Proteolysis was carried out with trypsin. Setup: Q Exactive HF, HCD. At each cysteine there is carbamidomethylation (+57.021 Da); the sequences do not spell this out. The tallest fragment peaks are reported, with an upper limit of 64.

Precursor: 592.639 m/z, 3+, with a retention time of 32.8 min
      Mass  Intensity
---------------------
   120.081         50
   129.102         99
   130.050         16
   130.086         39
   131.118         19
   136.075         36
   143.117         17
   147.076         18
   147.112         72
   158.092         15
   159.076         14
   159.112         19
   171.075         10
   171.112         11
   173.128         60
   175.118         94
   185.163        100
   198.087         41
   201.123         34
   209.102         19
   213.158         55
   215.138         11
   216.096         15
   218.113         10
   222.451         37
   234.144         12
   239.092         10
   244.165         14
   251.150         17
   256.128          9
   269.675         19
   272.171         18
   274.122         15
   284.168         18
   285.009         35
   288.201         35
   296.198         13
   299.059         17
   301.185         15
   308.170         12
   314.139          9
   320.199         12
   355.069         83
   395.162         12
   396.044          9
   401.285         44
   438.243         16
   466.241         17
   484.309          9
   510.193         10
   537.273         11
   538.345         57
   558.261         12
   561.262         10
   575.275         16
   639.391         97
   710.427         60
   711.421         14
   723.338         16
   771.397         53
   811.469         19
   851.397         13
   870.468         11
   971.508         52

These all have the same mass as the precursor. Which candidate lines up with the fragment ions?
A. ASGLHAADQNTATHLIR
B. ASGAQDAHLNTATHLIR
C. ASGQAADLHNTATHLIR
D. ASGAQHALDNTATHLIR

A
Looking at matched b and y ions, we get 15 for A, 12 for B, 12 for C and 12 for D.

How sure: 99%
Identified fragments: 158.092 -> y1-NH3, 159.076 -> b2, 175.118 -> y1, 198.087 -> b3-H2O, 216.096 -> b3, 269.675 -> y4++, 288.201 -> y2, 308.170 -> internal-GLH, 320.199 -> y5++, 395.162 -> internal-HAAD, 401.285 -> y3, 438.243 -> a5, 466.241 -> b5, 537.273 -> b6, 538.345 -> y4, 639.391 -> y5, 710.427 -> y6, 723.338 -> b8, 811.469 -> y7, 851.397 -> b9